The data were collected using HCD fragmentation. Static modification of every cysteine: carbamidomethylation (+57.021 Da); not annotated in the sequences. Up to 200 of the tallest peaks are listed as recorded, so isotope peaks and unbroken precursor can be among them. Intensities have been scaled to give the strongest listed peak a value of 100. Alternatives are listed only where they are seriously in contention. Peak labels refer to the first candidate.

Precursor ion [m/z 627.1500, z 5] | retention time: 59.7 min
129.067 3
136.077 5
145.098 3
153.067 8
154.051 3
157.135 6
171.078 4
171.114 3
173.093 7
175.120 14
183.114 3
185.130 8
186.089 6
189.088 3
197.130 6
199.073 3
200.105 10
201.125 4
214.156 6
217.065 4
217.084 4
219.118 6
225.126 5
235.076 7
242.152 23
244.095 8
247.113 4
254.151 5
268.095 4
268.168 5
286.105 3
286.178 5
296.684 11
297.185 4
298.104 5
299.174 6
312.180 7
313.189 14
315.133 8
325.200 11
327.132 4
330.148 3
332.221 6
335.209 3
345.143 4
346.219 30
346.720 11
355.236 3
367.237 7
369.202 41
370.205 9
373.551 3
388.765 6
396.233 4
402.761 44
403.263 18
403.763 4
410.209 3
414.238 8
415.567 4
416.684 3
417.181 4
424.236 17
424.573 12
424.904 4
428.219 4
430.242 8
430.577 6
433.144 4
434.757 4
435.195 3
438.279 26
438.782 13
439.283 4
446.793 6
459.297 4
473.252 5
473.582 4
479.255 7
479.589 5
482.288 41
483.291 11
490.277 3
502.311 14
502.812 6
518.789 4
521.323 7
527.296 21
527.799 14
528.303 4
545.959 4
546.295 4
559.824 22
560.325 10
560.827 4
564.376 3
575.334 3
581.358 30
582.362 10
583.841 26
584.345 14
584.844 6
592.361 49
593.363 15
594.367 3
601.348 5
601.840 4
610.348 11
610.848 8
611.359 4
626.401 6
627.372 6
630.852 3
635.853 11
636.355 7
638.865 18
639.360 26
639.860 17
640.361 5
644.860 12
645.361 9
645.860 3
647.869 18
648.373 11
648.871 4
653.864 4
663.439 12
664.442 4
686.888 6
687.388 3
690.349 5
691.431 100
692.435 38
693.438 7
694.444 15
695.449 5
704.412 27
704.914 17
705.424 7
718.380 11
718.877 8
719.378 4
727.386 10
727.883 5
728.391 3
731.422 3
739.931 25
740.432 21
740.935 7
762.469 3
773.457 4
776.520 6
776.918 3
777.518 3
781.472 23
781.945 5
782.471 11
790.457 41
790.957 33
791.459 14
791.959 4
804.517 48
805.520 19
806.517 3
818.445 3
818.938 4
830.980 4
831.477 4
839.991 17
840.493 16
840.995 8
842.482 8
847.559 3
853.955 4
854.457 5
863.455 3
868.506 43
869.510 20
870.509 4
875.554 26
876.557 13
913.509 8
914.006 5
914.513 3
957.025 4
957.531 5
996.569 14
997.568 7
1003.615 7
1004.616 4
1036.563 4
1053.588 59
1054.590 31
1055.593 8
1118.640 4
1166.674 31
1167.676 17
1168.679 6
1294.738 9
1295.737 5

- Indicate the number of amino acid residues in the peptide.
  A total of 30 residues.

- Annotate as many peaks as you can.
  175.120 y1 +R
312.180 y2 +H
369.202 y3 +G
482.288 y4 +L
581.358 y5 +V
694.444 y6 +L
781.472 y7 +S
868.506 y8 +S
434.757 y8++
996.569 y9 +Q
1053.588 y10 +G
527.296 y10++
1166.674 y11 +L
583.841 y11++
1294.738 y12 +Q
647.869 y12++
704.412 y13++ +L
739.931 y14++ +A
790.457 y15++ +T
839.991 y16++ +V
913.509 y17++ +M(+15.99)
957.025 y18++ +S
325.200 b3 +PAR
521.323 b5 +PV
592.361 b6 +A
296.684 b6++
691.431 b7 +V
346.219 b7++
804.517 b8 +L
402.761 b8++
875.554 b9 +A
438.279 b9++
1003.615 b10 +Q
502.311 b10++
1118.640 b11 +D
559.824 b11++
610.348 b12++ +T
653.864 b13++ +S
727.386 b14++ +M(+15.99)
776.918 b15++ +V
490.277 y9-NH3++
1036.563 y10-NH3
518.789 y10-NH3++
638.865 y12-H2O++
639.360 y12-NH3++
731.422 y14-NH3++
781.945 y15-NH3++
830.980 y16-H2O++
575.334 b6-NH3
601.348 b12-H2O++
601.840 b12-NH3++
644.860 b13-H2O++
718.380 b14-H2O++
853.955 b17-H2O++
663.439 a7
776.520 a8
847.559 a9
145.098 internal-TA-CO
157.135 internal-LA-CO
171.078 internal-TS-H2O
171.114 internal-VA
173.093 internal-TA
183.114 internal-VT-H2O
185.130 internal-LA
186.089 internal-GQ
189.088 internal-TS
197.130 internal-PV
199.073 internal-DT-H2O
200.105 internal-AQ
201.125 internal-VT
214.156 internal-LQ-CO
217.065 internal-SM(+15.99)-H2O
217.084 internal-DT
219.118 internal-M(+15.99)V-CO
235.076 internal-SM(+15.99)
242.152 internal-LQ
244.095 internal-QD
247.113 internal-M(+15.99)V
268.168 internal-PVA
286.178 internal-TAL
299.174 internal-QLG
313.189 internal-LAQ
315.133 internal-AQD
327.132 internal-QDT-H2O
345.143 internal-QDT
355.236 internal-LQL
367.237 internal-PVAV
414.238 internal-TALQ
428.219 internal-LAQD
435.195 internal-TSM(+15.99)V
297.185 b6++ 13C
346.720 b7++ 13C
370.205 y3 13C
403.263 b8++ 13C
403.763 b8++ 13C2
438.782 b9++ 13C
439.283 b9++ 13C2
483.291 y4 13C
502.812 b10++ 13C
527.799 y10++ 13C
528.303 y10++ 13C2
560.325 b11++ 13C
560.827 b11++ 13C2
582.362 y5 13C
584.345 y11++ 13C
584.844 y11++ 13C2
593.363 b6 13C
594.367 b6 13C2
610.848 b12++ 13C
639.860 y12-NH3++ 13C
640.361 y12-NH3++ 13C2
645.361 b13-H2O++ 13C
645.860 b13-H2O++ 13C2
648.373 y12++ 13C
648.871 y12++ 13C2
664.442 a7 13C
692.435 b7 13C
693.438 b7 13C2
695.449 y6 13C
704.914 y13++ 13C
718.877 b14-H2O++ 13C
719.378 b14-H2O++ 13C2
727.883 b14++ 13C
740.432 y14++ 13C
740.935 y14++ 13C2
777.518 a8 13C
782.471 y7 13C
790.957 y15++ 13C
791.459 y15++ 13C2
791.959 y15++ 13C3
805.520 b8 13C
806.517 b8 13C2
831.477 y16-H2O++ 13C
840.493 y16++ 13C
840.995 y16++ 13C2
854.457 b17-H2O++ 13C
869.510 y8 13C
870.509 y8 13C2
876.557 b9 13C
914.006 y17++ 13C
914.513 y17++ 13C2
957.531 y18++ 13C
997.568 y9 13C
1004.616 b10 13C
1054.590 y10 13C
1055.593 y10 13C2
1167.676 y11 13C
1168.679 y11 13C2
1295.737 y12 13C

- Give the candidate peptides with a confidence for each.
  PARPVAVLAQDTSM(+15.99)VTALQLGQSSLVLGHR (99%)

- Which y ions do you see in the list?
  y1, y2, y3, y4, y5, y6, y7, y8, y9, y10, y11, y12, y13, y14, y15, y16, y17 and y18.

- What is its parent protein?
  Nuclear pore membrane glycoprotein 210 (NUP210, Q8TEM1), residues 296 to 325.

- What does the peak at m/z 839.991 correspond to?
  m/z: 839.991 | Ion: y16++ | Description: the last 16 residues (VTALQLGQSSLVLGHR), charge 2+

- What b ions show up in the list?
  b3, b5, b6, b7, b8, b9, b10, b11, b12, b13, b14 and b15.